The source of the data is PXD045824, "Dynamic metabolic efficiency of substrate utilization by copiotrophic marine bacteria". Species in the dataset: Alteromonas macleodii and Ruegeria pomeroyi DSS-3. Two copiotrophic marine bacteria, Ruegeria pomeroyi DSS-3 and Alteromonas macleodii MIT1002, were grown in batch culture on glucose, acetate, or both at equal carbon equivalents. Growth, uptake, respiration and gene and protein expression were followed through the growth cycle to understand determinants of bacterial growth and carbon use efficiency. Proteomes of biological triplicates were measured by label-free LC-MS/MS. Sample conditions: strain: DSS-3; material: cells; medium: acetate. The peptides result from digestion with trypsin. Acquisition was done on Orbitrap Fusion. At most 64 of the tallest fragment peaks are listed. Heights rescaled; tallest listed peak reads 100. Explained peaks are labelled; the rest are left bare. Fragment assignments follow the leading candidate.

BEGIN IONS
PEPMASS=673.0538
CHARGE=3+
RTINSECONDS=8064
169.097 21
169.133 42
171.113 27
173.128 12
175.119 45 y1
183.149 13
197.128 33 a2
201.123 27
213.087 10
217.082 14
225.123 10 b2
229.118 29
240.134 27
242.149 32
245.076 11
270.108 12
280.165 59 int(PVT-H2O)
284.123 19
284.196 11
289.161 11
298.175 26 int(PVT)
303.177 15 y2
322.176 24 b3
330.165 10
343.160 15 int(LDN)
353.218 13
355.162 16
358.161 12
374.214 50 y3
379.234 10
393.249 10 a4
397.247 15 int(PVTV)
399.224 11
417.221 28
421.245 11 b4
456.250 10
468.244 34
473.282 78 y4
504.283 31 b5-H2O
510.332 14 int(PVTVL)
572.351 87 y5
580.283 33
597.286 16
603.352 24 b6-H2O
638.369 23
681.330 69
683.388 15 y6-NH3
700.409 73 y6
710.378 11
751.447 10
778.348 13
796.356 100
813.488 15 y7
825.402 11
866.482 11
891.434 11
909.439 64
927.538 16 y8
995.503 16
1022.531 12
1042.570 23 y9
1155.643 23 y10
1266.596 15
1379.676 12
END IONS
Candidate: (pyro)-QIPVTVLQLDNLQVVAQR, firm
Theoretical neutral mass: 2016.1368 Da; Matched intensity: 44%; Cleavages seen: 13 of 17; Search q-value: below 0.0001; Protein match: Large ribosomal subunit protein uL3 (rplC, Q5LLU6); Organism: Ruegeria pomeroyi
Looks chimeric with: GLIDPAALDEIIDTYQNR (3+, m/z 673.01): 171.11 [b2], 284.20 [b3], 289.16 [y2], 399.22 [b4], 417.22 [y3], 580.28 [y4], 681.33 [y5], 796.36 [y6], 909.44 [y7], 995.50 [b10], 1022.53 [y8], 1266.60 [y10], 1379.68 [y11]